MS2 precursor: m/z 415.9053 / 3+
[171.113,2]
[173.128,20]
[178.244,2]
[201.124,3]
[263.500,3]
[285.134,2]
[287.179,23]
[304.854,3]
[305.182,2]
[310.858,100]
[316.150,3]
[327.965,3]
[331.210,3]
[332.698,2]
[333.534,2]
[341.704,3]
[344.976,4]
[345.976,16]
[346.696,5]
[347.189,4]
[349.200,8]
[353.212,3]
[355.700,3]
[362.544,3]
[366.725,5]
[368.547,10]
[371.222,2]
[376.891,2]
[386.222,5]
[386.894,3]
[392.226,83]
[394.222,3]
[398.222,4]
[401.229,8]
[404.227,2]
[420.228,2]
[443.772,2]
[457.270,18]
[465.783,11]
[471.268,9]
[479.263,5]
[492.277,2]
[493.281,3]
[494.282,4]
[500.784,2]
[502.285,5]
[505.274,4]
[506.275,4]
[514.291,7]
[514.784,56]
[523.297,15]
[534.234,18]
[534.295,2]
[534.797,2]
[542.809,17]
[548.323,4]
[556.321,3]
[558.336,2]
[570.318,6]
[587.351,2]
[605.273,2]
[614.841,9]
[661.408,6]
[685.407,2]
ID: SIDLRRTRSAA (90%)
Modifications: none | Elemental formula: C50H92N20O17 | Theoretical neutral mass: 1244.6949 Da | Precursor mass error: -0.7 ppm | Share of listed intensity explained: 45% | Backbone bonds with an ion: 5 of 10 | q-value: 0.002 | Species: Homo sapiens | Observed mass: 1244.694 Da | Order taken from the database: L4-R6, R8-A11
Interpreted peaks: a2 at 173.128, b2 at 201.124, y8^3 at 310.858, b3 at 316.150, y9^3 at 349.200, b6^2 at 371.222, y10^3 at 386.894, y4 at 404.227, y8-17^2 at 457.270, y8^2 at 465.783, y5 at 505.274, y9-18^2 at 514.291, y9-17^2 at 514.784, y9^2 at 523.297, b9-17^2 at 534.797, b10-17^2 at 570.318

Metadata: Derived from Homo sapiens. Experimental condition: material: CD34-enriched hematopoietic progenitor cells from mobilized blood; clinical group: benign (no hematological malignancy); extract: HLA class I peptides (W6/32 immunoaffinity); method: nano-LC-MS/MS, Orbitrap Fusion Lumos, CID, positive. No protease was used to prepare these peptides. Method used for fragmentation: CID.